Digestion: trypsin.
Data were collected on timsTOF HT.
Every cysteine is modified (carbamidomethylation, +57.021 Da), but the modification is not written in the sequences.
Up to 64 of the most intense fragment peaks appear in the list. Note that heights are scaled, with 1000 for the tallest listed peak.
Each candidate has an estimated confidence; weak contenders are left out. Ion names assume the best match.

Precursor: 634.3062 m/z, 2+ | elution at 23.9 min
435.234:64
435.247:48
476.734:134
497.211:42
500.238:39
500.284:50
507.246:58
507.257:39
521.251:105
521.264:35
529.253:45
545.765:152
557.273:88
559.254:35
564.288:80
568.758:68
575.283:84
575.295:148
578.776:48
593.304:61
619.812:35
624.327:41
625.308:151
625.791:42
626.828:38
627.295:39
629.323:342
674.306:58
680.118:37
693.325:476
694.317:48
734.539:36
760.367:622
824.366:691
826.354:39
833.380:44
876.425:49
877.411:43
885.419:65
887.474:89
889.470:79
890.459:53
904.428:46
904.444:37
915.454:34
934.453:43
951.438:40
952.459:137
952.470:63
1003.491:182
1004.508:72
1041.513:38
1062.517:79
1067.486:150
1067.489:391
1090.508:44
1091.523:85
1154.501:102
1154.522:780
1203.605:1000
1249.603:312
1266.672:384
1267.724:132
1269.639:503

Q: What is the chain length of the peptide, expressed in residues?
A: The peptide has 10 residues.

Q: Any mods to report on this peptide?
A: Yes, list oxidation on M8.

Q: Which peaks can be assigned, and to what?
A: 435.23 (y3 +M[Oxidation]LR) | 564.29 (y4 +E) | 693.33 (y5 +E) | 824.37 (y6 +M) | 952.46 (y7 +K) | 476.73 (y7(2+)) | 1067.49 (y8 +D) | 1154.52 (y9 +S) | 575.28 (b5) | 833.38 (b7 +EE) | 500.28 (y4-64) | 629.32 (y5-64) | 760.37 (y6-64) | 934.45 (y7-18) | 1003.49 (y8-64) | 568.76 (y9-18(2+)) | 557.27 (b5-18) | 625.31 (p-18(2+)) | 625.79 (p-17(2+))

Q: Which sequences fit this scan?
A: ISDKMEEM[Oxidation]LR 99%

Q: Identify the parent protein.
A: Glucokinase (D1631_13645, A0A3M7TL01), residues 315 to 324 (shared; other genes: 1).

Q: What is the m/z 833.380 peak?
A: mz=833.380; ion=b7; description=the first 7 residues (ISDKMEE), charge 1+